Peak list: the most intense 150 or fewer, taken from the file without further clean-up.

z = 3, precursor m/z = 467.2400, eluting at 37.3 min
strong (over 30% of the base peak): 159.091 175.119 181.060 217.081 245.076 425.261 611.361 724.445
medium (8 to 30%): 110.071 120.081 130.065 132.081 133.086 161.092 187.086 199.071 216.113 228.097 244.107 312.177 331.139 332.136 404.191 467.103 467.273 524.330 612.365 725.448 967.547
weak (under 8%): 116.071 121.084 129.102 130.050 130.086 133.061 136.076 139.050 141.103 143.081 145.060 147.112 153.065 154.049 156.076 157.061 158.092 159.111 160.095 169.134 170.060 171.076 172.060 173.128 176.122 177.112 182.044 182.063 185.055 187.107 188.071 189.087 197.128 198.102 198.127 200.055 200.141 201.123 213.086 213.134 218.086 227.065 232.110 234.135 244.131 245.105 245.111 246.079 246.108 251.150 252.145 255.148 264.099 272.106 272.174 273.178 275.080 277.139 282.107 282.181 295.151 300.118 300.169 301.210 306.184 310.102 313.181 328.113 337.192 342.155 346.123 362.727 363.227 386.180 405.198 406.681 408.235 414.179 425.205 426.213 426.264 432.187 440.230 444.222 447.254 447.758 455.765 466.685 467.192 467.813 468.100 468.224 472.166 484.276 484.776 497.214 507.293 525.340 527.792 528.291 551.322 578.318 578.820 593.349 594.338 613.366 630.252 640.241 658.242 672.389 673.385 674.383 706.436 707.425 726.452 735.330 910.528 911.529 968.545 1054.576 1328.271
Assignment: DETSGWLSVLHR
ID confidence: high
Calculated mass: 1398.6892 Da
Share of listed intensity explained: 70%
Bond coverage: 10 of 11
Protein match: Protocadherin-7 (PCDH7, O60245)
Precursor neutral mass: 1398.698 Da
Order taken from the database: D1-E2
Fragment ions: {"175.12": "y1", "312.18": "y2", "425.26": "y3", "213.13": "y3(2+)", "524.33": "y4", "611.36": "y5", "306.18": "y5(2+)", "724.45": "y6", "362.73": "y6(2+)", "910.53": "y7", "455.77": "y7(2+)", "967.55": "y8", "484.28": "y8(2+)", "1054.58": "y9", "527.79": "y9(2+)", "578.32": "y10(2+)", "245.08": "b2", "346.12": "b3", "158.09": "y1-NH3", "295.15": "y2-NH3", "408.24": "y3-NH3", "593.35": "y5-H2O", "594.34": "y5-NH3", "706.44": "y6-H2O", "707.43": "y6-NH3", "447.25": "y7-NH3(2+)", "227.07": "b2-H2O", "328.11": "b3-H2O", "472.17": "b5-H2O", "658.24": "b6-H2O", "217.08": "a2", "145.06": "internal SG", "159.11": "internal SV-CO", "161.09": "internal TS-CO", "171.08": "internal TS-H2O", "173.13": "internal LS-CO", "187.11": "internal SV", "189.09": "internal TS", "201.12": "internal LS", "216.11": "internal GW-CO", "228.10": "internal TSG-H2O", "244.11": "internal GW", "246.11": "internal TSG", "251.15": "internal LH", "272.17": "internal WL-CO", "300.17": "internal WL", "331.14": "internal SGW", "432.19": "internal TSGW", "444.22": "internal SGWL", "110.07": "imm H", "159.09": "imm W", "160.10": "imm W+i", "176.12": "y1+i", "218.09": "a2+i", "246.08": "b2+i", "273.18": "internal WL-CO+i", "313.18": "y2+i", "363.23": "y6(2+)+i", "426.26": "y3+i", "447.76": "y7-NH3(2+)+i", "484.78": "y8(2+)+i", "528.29": "y9(2+)+i", "612.37": "y5+i", "613.37": "y5+2i", "725.45": "y6+i", "726.45": "y6+2i", "911.53": "y7+i", "968.55": "y8+i"}

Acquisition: Sample source (organism): Homo sapiens. Fragmentation technique: HCD.